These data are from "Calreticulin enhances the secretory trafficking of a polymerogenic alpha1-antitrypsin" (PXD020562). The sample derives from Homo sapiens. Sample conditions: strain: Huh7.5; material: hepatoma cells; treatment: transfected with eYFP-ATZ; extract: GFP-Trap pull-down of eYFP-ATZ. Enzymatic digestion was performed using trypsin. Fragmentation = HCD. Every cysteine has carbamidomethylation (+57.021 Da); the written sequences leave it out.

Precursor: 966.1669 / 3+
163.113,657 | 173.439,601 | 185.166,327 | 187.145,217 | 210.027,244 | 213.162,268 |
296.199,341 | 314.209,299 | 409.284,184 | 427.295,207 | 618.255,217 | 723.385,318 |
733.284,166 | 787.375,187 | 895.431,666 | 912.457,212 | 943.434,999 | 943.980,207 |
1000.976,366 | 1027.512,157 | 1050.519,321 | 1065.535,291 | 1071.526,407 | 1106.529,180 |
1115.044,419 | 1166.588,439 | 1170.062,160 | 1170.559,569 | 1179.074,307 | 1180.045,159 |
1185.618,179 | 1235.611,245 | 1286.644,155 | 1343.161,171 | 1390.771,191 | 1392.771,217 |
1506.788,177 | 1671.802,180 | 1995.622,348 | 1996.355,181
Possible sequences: no peptide assigned
Observed mass: 2895.479 Da